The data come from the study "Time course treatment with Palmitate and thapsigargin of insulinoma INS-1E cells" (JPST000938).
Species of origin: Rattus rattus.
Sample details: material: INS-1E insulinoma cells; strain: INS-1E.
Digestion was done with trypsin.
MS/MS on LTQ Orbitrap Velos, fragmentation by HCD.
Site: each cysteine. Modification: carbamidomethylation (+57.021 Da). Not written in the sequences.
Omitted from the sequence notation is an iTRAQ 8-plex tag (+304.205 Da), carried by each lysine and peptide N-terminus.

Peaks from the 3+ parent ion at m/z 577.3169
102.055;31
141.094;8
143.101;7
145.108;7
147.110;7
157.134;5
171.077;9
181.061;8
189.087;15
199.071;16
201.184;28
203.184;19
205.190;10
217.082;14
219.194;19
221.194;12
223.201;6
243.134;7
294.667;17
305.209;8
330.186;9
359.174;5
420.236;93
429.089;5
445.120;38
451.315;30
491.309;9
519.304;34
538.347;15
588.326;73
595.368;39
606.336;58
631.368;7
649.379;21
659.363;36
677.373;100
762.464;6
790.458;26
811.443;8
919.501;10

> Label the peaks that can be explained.
102.06 immonium E
189.09 int. ES-CO
199.07 int. ES-H2O
217.08 int. ES
243.13 int. LE
305.21 whole tag
420.24 b1
451.32 y1
491.31 a2
519.30 b2
538.35 y2
588.33 b3-H2O
595.37 y3
606.34 b3
649.38 a4
659.36 b4-H2O
677.37 b4
762.46 a5
790.46 b5
811.44 y5
919.50 b6

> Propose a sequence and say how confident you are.
1. DVSALESEGSK - 0.99

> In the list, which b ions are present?
b1, b2, b3, b4, b5 and b6.